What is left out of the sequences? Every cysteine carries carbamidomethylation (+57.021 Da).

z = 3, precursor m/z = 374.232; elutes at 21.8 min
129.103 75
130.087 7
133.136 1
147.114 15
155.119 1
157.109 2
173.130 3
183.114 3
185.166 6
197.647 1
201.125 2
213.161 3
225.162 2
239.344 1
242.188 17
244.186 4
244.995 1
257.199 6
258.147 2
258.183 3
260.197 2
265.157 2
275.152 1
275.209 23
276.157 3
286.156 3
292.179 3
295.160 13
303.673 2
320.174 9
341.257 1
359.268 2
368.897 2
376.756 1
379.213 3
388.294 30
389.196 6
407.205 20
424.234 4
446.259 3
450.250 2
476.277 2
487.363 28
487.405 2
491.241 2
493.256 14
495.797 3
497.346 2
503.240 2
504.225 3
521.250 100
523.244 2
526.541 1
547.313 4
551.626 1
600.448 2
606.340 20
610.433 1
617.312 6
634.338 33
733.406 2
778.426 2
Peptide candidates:
1. RYSNIVLKK | very high, 99%
Mods: none; Molecular formula: C51H89N15O13; Monoisotopic mass: 1119.6764 Da; Intensity explained: 84%; Stretches of unproven order: R1-Y2
Identified fragments: y1-H2O = 129.103, y1-NH3 = 130.087, y1 = 147.114, int. IV-CO = 185.166, int. IV = 213.161, int. LK = 242.188, y4²⁺ = 244.186, y2-H2O = 257.199, y2-NH3 = 258.183, y2 = 275.209, a2 = 292.179, b2 = 320.174, int. VLK = 341.257, a3 = 379.213, y3 = 388.294, b3-H2O = 389.196, b3 = 407.205, y4 = 487.363, a4 = 493.256, b4-H2O = 503.240, b4-NH3 = 504.225, b4 = 521.250, y5 = 600.448, a5 = 606.340, b5-NH3 = 617.312, b5 = 634.338, b6 = 733.406

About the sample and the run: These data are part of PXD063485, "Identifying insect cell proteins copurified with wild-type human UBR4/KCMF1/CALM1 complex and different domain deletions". Taxon: Trichoplusia ni. Experimental condition: strain: High Five cells; material: purified recombinant human UBR4/KCMF1/CALM1 complex with copurified insect proteins; extract: HisTrap affinity and size-exclusion purification. The proteins underwent trypsin digestion. The instrument in this experiment was Orbitrap Exploris 480; ions were fragmented by HCD.